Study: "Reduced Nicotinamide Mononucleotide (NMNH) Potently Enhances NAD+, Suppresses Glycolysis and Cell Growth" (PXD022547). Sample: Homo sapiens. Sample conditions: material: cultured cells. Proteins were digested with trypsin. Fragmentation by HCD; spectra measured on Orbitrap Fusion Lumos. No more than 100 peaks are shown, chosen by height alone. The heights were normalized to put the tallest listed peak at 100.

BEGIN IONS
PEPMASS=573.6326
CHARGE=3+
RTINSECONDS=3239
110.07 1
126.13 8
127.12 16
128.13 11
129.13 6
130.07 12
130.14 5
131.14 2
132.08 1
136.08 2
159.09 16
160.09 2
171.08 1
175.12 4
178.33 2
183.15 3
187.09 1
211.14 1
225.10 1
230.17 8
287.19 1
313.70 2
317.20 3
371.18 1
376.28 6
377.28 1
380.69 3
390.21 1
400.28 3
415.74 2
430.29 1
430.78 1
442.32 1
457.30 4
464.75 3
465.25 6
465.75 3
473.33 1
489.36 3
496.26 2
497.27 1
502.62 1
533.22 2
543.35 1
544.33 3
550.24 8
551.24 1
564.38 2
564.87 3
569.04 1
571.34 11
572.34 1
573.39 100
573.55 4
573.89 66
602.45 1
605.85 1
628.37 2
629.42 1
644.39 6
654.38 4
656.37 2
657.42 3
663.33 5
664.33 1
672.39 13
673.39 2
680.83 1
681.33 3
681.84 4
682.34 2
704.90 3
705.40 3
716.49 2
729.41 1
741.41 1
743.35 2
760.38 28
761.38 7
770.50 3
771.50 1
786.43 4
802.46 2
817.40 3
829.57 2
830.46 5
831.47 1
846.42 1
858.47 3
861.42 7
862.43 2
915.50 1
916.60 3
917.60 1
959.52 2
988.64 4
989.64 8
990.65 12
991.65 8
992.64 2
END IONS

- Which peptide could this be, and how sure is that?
  * [TMT6plex]-GLGNTWTPIC[Carbamidomethyl]NTR, probability 99%

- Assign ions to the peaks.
  126.13 tag reporter, 127.12 tag reporter, 128.13 tag reporter, 129.13 tag reporter, 130.14 tag reporter, 131.14 tag reporter, 159.09 imm. W, 160.09 imm. W M+1, 175.12 y(1), 183.15 int PI-CO, 211.14 int PI, 230.17 intact tag, 287.19 b(1), 371.18 int PIC[Carbamidomethyl], 380.69 y(6)²⁺, 390.21 y(3), 400.28 b(2), 457.30 b(3), 533.22 y(4)-NH3, 543.35 a(4), 550.24 y(4), 551.24 y(4) M+1, 571.34 b(4), 572.34 b(4) M+1, 644.39 a(5), 654.38 b(5)-H2O, 663.33 y(5), 664.33 y(5) M+1, 672.39 b(5), 673.39 b(5) M+1, 743.35 y(6)-NH3, 760.38 y(6), 761.38 y(6) M+1, 858.47 b(6), 861.42 y(7), 862.43 y(7) M+1, 959.52 b(7)

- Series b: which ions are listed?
  b1, b2, b3, b4, b5, b6 and b7.

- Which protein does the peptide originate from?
  WD repeat and HMG-box DNA-binding protein 1 (WDHD1, O75717), residues 653 to 665.

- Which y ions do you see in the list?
  y1, y3, y4, y5, y6 and y7.

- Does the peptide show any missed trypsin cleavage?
  Zero missed sites.